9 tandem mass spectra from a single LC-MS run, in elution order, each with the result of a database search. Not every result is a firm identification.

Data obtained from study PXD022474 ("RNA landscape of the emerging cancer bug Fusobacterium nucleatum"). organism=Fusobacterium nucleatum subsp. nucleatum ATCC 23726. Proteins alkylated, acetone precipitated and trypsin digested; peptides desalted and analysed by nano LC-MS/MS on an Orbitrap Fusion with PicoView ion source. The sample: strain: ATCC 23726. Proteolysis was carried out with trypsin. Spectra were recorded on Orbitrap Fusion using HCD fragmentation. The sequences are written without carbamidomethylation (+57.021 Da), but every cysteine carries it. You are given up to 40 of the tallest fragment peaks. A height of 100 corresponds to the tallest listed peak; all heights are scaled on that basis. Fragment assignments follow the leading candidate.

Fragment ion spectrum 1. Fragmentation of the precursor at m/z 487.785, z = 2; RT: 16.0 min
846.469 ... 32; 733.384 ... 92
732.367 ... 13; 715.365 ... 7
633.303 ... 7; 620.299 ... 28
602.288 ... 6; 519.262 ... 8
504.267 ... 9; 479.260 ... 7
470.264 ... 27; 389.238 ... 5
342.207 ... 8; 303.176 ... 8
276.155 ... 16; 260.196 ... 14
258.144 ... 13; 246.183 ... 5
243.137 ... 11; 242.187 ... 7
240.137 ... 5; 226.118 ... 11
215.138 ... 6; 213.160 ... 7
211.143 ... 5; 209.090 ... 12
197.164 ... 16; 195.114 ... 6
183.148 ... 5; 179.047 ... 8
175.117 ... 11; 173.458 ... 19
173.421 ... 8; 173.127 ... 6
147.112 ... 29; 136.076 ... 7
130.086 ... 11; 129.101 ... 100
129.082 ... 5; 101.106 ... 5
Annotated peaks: y1 at 175.117, y5 at 620.299, y6 at 733.384, y7 at 846.469, b2 at 242.187, y5-H2O at 602.288, a1 at 101.106
Top candidate: KILTQSER (confidence 95%)
Explained intensity: 30%
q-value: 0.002
Source protein: Outer membrane efflux protein (tolC, D5REV9)
Species: Fusobacterium nucleatum

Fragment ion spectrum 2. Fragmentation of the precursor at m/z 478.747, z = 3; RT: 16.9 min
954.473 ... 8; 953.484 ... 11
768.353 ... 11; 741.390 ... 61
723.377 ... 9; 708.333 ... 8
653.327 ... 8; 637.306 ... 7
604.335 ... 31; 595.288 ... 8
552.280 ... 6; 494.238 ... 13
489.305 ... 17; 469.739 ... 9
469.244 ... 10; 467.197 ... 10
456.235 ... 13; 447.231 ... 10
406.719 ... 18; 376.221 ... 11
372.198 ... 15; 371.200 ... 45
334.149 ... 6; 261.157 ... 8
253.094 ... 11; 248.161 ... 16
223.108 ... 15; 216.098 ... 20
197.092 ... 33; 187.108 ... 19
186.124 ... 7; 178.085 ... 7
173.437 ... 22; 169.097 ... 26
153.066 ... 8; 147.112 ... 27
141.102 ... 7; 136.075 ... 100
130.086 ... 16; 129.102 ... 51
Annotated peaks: none
Top candidate: unknown

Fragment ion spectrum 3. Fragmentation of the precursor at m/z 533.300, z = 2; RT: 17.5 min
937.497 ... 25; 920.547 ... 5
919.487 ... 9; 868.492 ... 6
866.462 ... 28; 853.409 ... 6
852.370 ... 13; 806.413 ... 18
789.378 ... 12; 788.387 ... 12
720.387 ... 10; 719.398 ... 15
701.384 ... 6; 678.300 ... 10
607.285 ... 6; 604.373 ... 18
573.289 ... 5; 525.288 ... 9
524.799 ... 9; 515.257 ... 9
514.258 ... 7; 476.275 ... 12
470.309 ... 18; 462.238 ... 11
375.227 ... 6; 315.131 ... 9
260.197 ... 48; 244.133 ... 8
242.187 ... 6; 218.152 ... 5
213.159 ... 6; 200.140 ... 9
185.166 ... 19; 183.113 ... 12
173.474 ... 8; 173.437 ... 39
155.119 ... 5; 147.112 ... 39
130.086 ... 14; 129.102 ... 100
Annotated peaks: y1 at 147.112, y2 at 260.197, y7 at 866.462, y8 at 937.497, b2 at 200.140, b7 at 806.413, b8 at 919.487, y1-H2O at 129.102, y1-NH3 at 130.086, y2-H2O at 242.187, b2-NH3 at 183.113, b7-H2O at 788.387, b7-NH3 at 789.378
Top candidate: KAYEKGEIK (confidence 80%)

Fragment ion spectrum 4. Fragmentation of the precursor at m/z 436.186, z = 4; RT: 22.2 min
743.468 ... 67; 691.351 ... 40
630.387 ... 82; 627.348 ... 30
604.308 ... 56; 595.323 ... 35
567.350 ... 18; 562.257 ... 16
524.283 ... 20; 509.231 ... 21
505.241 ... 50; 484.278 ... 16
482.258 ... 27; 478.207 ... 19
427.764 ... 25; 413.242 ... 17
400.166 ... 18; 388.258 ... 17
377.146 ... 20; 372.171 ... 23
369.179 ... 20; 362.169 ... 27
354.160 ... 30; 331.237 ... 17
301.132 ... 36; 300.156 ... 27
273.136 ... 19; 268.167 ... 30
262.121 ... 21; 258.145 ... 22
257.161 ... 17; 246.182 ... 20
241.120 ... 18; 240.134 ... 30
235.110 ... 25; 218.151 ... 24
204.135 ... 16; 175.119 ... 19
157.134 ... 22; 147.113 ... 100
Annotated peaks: none
Top candidate: not identified

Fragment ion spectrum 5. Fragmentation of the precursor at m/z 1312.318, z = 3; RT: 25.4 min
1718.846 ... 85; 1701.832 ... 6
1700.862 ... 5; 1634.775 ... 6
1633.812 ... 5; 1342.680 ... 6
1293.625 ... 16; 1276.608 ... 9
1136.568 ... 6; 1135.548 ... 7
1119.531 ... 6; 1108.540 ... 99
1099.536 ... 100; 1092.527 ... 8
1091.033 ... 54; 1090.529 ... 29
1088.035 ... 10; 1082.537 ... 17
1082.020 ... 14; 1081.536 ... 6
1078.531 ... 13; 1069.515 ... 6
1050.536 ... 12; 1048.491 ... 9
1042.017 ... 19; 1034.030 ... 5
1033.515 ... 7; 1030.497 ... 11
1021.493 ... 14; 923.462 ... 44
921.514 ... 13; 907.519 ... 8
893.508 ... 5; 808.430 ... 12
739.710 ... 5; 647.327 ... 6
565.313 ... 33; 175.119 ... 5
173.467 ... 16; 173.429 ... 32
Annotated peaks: none
Top candidate: none found

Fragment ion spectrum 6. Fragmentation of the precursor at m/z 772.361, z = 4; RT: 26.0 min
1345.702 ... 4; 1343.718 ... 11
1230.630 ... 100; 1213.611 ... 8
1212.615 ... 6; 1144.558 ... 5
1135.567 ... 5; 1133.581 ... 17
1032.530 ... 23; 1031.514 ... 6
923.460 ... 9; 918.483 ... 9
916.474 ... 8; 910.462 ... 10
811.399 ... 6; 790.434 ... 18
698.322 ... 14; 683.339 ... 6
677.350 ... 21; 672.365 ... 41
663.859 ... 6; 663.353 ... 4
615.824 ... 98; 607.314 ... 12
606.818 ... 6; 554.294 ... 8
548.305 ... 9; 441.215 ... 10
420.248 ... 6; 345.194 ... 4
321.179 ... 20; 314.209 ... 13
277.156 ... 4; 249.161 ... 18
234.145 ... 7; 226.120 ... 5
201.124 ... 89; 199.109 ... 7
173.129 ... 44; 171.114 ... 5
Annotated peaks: y8 at 916.474, y9 at 1031.514, b2 at 277.156, a2 at 249.161
Top candidate: YLGPAFIDVHTHGADGADAM[Oxidation]DGNEEALRK (confidence 60%)
Probably mixed in: TVLPTNQIEQVSSK/2 at m/z 772.42, with b2 at 201.124, y2 at 234.145, b3 at 314.209, y3 at 321.179, y4 at 420.248, y5 at 548.305, y6 at 677.350, y7 at 790.434, y8 at 918.483, y9 at 1032.530, y10 at 1133.581, y11 at 1230.630, y12 at 1343.718

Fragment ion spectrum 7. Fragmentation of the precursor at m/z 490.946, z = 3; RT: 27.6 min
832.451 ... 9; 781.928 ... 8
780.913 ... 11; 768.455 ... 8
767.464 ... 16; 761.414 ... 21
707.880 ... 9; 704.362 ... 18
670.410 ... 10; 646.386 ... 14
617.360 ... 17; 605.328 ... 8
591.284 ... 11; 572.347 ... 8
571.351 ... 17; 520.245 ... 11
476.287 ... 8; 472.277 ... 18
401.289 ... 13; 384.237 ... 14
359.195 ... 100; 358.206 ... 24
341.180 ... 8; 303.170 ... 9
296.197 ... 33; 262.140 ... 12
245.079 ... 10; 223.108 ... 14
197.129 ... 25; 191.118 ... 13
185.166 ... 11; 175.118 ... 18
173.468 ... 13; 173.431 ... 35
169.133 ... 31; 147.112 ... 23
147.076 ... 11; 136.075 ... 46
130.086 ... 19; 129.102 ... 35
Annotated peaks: none
Top candidate: unidentified

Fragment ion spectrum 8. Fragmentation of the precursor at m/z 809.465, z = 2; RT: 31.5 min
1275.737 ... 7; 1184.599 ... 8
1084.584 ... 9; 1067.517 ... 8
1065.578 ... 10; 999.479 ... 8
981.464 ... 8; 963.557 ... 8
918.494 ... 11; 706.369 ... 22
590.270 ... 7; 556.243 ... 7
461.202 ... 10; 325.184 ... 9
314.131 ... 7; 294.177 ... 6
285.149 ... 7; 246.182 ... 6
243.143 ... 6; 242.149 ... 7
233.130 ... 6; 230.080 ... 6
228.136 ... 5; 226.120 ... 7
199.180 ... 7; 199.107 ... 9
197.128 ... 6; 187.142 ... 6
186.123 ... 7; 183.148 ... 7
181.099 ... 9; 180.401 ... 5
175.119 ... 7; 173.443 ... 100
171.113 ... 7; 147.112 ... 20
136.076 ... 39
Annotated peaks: none
Top candidate: not identified

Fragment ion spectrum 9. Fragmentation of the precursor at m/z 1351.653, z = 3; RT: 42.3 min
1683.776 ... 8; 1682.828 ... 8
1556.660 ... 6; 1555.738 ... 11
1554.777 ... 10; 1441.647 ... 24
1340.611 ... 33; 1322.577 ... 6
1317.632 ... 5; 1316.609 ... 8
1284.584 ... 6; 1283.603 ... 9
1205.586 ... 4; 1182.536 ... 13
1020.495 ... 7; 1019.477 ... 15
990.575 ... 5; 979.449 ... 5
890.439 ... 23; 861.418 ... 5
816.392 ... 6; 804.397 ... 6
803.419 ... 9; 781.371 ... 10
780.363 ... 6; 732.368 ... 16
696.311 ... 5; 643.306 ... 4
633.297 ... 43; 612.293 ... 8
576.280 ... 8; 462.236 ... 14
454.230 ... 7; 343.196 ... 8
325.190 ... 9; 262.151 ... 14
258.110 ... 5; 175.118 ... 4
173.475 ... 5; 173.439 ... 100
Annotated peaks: none
Top candidate: unidentified